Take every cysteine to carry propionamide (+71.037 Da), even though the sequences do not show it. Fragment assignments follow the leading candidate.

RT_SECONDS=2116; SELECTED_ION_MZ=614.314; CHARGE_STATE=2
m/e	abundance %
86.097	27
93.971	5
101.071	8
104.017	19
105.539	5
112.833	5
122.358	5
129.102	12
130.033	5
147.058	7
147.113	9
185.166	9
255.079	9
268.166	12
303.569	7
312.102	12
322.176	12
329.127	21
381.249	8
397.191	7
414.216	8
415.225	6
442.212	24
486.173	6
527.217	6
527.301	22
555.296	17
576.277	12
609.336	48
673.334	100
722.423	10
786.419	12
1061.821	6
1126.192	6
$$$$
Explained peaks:
- 147.113: y1
- 576.277: y5
- 673.334: y6
- 786.419: y7
- 329.127: b3
- 442.212: b4
- 555.296: b5
- 129.102: y1-H2O
- 609.336: y6-CH4SO
- 722.423: y7-CH4SO
- 147.058: a1
- 414.216: a4
- 527.301: a5
- 268.166: internal PGL
- 381.249: internal PGLL
- 86.097: immonium L/I
- 101.071: immonium Q
Candidate sequences:
- CPGLLPPGQM(ox)K - 0.99
Modifications: oxidation on M10 | Chemical formula: C53H90N14O15S2 | Calculated monoisotopic mass: 1226.6152 Da | Bonds covered: 5 of 10 | From protein: 5-hydroxyisourate hydrolase (URAH, A0A3Q1MKT2) | Protein's organism: Bos taurus | Precursor neutral mass: 1226.613 Da | Order taken from the database: C1-G3, P7-M10

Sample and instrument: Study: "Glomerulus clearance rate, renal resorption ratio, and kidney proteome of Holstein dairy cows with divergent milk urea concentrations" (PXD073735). The sample derives from Bos taurus. Experimental condition: strain: German Holstein; material: kidney cortex and medulla; medium: total mixed ration, 15% crude protein. Proteolytic enzyme: trypsin. Instrument used: Q Exactive HF.